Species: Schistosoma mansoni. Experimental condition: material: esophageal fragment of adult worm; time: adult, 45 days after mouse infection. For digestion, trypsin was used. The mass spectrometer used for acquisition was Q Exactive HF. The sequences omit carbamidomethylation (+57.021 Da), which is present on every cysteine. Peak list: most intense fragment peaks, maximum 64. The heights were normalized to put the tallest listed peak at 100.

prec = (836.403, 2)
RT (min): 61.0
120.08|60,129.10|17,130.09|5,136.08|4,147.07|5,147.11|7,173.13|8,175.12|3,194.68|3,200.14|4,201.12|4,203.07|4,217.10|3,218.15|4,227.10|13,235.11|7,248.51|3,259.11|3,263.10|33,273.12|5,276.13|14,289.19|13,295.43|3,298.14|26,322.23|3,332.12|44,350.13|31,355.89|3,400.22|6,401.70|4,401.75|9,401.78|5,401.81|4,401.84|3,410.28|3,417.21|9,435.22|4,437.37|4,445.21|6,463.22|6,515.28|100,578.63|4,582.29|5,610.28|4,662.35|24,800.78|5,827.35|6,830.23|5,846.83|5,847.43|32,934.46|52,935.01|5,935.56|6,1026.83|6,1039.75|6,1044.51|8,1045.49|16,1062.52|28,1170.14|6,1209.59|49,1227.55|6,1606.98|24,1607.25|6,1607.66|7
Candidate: FDSLFQSGQFPEAAK
Chance of being right: 99%
Formula: C77H110N18O24
Species: Schistosoma mansoni
Precursor neutral mass: 1670.791 Da
Peak labels: y1 = 147.11, y2 = 218.15, y3 = 289.19, y5 = 515.28, y6 = 662.35, y8 = 847.43, y9 = 934.46, y10 = 1062.52, y11 = 1209.59, b2 = 263.10, b3 = 350.13, b4 = 463.22, b5 = 610.28, y1-H2O = 129.10, y1-NH3 = 130.09, y2-H2O = 200.14, y2-NH3 = 201.12, y4-H2O = 400.22, y10-H2O = 1044.51, y10-NH3 = 1045.49, b3-H2O = 332.12, b4-H2O = 445.21, a2 = 235.11, a4 = 435.22, a5 = 582.29, internal DS = 203.07, internal PE = 227.10, internal QSG = 273.12, internal FQ = 276.13, internal PEA = 298.14, imm. F = 120.08